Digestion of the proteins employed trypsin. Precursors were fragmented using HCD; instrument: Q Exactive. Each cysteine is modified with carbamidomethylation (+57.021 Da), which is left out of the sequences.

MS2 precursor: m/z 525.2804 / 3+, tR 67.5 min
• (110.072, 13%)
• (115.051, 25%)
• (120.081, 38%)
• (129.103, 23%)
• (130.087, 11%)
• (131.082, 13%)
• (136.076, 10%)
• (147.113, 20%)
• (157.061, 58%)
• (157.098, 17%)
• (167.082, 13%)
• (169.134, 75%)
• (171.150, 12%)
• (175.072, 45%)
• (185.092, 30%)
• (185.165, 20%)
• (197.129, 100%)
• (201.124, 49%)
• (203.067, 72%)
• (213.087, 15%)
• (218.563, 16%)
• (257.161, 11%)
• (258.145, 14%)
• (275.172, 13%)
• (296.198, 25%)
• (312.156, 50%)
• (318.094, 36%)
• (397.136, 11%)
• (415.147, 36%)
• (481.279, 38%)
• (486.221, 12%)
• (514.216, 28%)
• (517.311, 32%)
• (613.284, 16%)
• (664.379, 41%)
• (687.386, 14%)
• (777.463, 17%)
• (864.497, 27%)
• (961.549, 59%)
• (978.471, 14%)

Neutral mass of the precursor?
1572.819 Da, which is the difference m/z − 1.00728 multiplied by 3.

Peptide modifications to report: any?
Yes, it has a diglycine remnant of ubiquitin on K11.

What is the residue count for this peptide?
It contains 13 residues.

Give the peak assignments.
{"147.113": "y1+", "275.172": "y2+", "517.311": "y3+", "664.379": "y4+", "777.463": "y5+", "864.497": "y6+", "961.549": "y7+", "481.279": "y7++", "203.067": "b2+", "318.094": "b3+", "415.147": "b4+", "514.216": "b5+", "613.284": "b6+", "129.103": "y1-H2O+", "130.087": "y1-NH3+", "257.161": "y2-H2O+", "258.145": "y2-NH3+", "397.136": "b4-H2O+", "175.072": "a2+", "486.221": "a5+", "157.098": "int. PS-CO", "167.082": "int. PS-H2O", "169.134": "int. PV-CO", "185.092": "int. PS", "197.129": "int. PV", "201.124": "int. SL", "213.087": "int. DP", "296.198": "int. PVV", "312.156": "int. DPV", "687.386": "int. PSLFK[+114.0429]", "120.081": "imm. F"}

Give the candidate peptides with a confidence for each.
1. SDDPVVPSLFK[+114.0429]QK [0.99]

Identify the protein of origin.
Probable ATP-dependent RNA helicase DDX60-like (DDX60L, Q5H9U9), residues 467 to 479.

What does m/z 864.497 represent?
Identity of m/z 864.497: y6+ - the last 6 residues (SLFKQK), charge 1+.

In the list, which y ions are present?
y1, y2, y3, y4, y5, y6 and y7.

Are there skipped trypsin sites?
Zero.